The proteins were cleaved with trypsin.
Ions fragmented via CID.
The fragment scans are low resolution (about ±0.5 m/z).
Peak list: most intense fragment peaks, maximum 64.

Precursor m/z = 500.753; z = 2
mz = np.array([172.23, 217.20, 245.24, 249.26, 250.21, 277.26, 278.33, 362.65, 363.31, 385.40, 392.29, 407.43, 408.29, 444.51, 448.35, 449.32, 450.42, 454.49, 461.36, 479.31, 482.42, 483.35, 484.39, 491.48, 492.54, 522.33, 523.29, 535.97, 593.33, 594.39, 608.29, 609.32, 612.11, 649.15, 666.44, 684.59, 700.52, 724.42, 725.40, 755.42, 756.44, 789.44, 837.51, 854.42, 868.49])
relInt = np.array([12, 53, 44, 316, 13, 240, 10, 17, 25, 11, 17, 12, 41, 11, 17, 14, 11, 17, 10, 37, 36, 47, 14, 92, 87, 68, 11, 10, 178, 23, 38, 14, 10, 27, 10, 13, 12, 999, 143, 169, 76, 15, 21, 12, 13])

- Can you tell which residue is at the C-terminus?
  Residue: lysine (K).

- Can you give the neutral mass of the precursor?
  A neutral mass of 999.491 Da follows from (m/z − 1.00728) × 2.

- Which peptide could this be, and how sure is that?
  YLMAPMFK (confident, 98%)

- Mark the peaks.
  a2 (249.26), b2 (277.26), b4 (479.31), precursor-18(2+) (491.48), y4 (522.33), y4+i (523.29), y5 (593.33), y5+i (594.39), y6 (724.42), y6+i (725.40), y7 (837.51)